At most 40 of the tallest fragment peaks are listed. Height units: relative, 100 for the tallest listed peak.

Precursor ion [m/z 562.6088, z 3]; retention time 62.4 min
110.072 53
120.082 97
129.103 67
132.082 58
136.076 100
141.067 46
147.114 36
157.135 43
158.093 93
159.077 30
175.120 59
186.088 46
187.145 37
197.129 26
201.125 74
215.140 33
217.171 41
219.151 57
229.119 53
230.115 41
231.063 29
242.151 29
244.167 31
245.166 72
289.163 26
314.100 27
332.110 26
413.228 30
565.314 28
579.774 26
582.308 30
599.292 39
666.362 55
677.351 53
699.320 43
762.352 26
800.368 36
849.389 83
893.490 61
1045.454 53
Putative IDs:
1. NATGALLNMTHSGENR, probability 0.90
Mods: none
Elemental formula: C67H112N24O25S
Precursor error: +5.6 ppm
Explained intensity: 27%
Source protein: Vacuolar protein 8 (VAC8, Q59MN0)
Taxon: Candida albicans
Precursor neutral mass: 1684.805 Da
Residues whose order the peaks leave open: N1-A2, T3-L6, N8-M9, H11-E14
Annotated peaks: 110.072 is Imm-H | 158.093 is a2 | 175.120 is y1 | 186.088 is b2 | 230.115 is internal-ATG | 242.151 is internal-GAL | 289.163 is y2 | 579.774 is y10^2 | 699.320 is y6 | 800.368 is y7 | 1045.454 is y9

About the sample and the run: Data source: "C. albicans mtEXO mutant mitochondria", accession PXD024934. Species of origin: Candida albicans. Sample details: material: isolated mitochondria; extract: FASP trypsin digest. Protease: trypsin. Acquired on LTQ Orbitrap Elite with HCD.